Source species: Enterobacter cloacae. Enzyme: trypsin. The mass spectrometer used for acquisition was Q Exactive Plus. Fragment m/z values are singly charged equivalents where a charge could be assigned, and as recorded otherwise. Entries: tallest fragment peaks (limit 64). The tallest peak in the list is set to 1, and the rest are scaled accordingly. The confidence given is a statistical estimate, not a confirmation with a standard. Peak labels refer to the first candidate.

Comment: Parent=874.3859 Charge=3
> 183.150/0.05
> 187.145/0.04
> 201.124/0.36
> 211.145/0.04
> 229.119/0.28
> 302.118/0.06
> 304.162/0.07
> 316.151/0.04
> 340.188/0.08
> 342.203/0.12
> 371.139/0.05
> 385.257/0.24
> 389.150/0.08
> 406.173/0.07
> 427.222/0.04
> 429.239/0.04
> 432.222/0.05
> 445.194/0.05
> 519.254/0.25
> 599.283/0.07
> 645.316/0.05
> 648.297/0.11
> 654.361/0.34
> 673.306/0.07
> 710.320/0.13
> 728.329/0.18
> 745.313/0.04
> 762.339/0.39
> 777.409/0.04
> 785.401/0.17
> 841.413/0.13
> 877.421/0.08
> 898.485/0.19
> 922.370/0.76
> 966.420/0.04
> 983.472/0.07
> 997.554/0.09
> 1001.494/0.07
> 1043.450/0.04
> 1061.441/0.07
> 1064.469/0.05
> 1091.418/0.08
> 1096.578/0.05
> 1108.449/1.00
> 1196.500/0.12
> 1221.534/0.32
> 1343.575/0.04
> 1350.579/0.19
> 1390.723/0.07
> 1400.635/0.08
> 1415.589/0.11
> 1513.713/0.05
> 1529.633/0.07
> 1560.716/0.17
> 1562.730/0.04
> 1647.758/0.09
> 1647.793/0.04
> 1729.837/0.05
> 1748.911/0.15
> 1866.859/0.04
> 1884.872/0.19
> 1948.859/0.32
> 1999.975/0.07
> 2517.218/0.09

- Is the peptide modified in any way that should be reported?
  Yes, as follows: oxidation on M9 and carbamidomethylation on C16.

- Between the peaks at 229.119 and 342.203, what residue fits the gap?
  Here the gap is 113.084, a match for leucine or isoleucine (L/I) with its residue mass of 113.084.

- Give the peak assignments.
  183.150 -> internal PL-28; 201.124 -> a2; 211.145 -> internal PL; 229.119 -> b2; 302.118 -> internal PGM[Oxidation]; 304.162 -> y2; 316.151 -> internal LSD; 340.188 -> internal PLE; 342.203 -> b3; 389.150 -> internal PGM[Oxidation]S; 427.222 -> internal SPLE; 429.239 -> b4; 432.222 -> y3; 445.194 -> internal LSDE; 519.254 -> y4; 599.283 -> internal PGM[Oxidation]SPL; 648.297 -> y5; 673.306 -> b6; 745.313 -> y6-17; 762.339 -> y6; 922.370 -> y7; 966.420 -> y16-17^2+; 1061.441 -> b10; 1091.418 -> y8-17; 1108.449 -> y8; 1221.534 -> y9; 1350.579 -> y10; 1400.635 -> b13; 1513.713 -> b14; 1560.716 -> y12; 1647.758 -> y13; 1884.872 -> y16-64; 1948.859 -> y16

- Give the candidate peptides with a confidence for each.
  DILSDEPGM[Oxidation]SPLEIWC[Carbamidomethyl]NESQER
Probability correct: 0.95
Not ruled out: n/a

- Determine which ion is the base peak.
  Peak at m/z 1108.449, assigned y8: the last 8 residues (WCNESQER), charge 1+.

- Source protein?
  Phosphoribosylformylglycinamidine synthase (purL, A0AAW6NS04), residues 529 to 550; it is shared, with other genes numbering 1.

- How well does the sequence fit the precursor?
  Theory gives m/z 874.3880; the error is then -2.4 ppm.